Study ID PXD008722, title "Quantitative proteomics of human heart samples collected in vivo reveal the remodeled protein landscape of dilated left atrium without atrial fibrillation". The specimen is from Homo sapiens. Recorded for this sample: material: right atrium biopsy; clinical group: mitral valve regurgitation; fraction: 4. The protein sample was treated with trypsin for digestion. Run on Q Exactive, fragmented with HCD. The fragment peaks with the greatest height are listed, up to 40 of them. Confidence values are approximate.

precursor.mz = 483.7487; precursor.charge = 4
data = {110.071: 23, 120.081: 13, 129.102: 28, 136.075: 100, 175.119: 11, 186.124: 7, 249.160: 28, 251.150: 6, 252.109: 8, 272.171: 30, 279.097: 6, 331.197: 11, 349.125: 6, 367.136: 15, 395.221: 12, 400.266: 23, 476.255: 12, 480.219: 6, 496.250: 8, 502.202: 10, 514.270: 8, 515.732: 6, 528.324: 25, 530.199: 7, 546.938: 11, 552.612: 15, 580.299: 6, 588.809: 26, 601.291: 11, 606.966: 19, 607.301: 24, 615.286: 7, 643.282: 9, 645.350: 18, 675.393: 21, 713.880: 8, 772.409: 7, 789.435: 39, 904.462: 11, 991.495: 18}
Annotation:
y(1) +R	175.12
y(2) +P	272.17
y(3) +K	400.27
y(4) +Q	528.32
y(5) +F	675.39
y(6) +N	789.44
y(6)++	395.22
y(7) +N[+0.9840]	904.46
y(8) +S	991.50
y(8)++	496.25
y(10)++ +GK	588.81
y(11)++ +L	645.35
y(12)++ +H	713.88
y(12)+++	476.26
y(13)+++ +N	514.27
y(14)+++ +D	552.61
y(15)+++ +Y	606.97
b(5)	643.28
y(6)-NH3	772.41
y(10)-NH3++	580.30
a(2)	249.16
a(5)	615.29
GK internal	186.12
HL internal	251.15
NH internal	252.11
YD internal	279.10
DNH internal	367.14
DNHL internal	480.22
YDNH internal	530.20
imm. H	110.07
imm. F	120.08
imm. Y	136.08
y(15)+++ isotope	607.30
Best hit: LYDNHLGKSN[+0.9840]NFQKPR
How sure: 98%
PTMs: deamidation on N10
Monoisotopic mass: 1930.9650 Da
Precursor mass error: +0.4 ppm
Share of listed intensity explained: 87%
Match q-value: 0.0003
Protein: Myosin-6 (MYH6, P13533)
Residues: 553-568
Protein's organism: Homo sapiens